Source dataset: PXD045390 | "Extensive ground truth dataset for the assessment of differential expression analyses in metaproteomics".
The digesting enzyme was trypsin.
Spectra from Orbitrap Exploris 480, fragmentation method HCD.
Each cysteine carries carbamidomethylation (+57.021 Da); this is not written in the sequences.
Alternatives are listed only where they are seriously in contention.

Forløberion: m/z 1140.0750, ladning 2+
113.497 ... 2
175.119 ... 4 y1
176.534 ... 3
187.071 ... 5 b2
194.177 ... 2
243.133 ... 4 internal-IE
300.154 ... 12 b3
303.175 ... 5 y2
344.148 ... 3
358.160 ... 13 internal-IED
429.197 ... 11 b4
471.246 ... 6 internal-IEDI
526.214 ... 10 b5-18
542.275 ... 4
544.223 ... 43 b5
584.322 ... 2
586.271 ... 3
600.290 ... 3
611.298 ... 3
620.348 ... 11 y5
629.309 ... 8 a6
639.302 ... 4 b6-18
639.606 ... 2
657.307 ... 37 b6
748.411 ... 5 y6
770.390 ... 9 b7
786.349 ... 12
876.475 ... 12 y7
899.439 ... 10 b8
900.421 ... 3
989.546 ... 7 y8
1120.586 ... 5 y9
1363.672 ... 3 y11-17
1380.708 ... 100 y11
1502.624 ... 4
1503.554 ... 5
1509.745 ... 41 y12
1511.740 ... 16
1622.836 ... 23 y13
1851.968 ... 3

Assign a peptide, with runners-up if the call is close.
DAIEDIIEPYMIQQGFIQR 99%

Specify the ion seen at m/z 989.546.
mz=989.546; ion=y8; description=the last 8 residues (IQQGFIQR), charge 1+

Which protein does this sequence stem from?
Holliday junction branch migration complex subunit RuvB (ruvB, Q1MC52, Rhizobium johnstonii), residues 293 to 311 (other genes whose proteins hold it: 1).

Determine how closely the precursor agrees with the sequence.
That is an error of +2.2 ppm, since the calculated m/z is 1140.0725.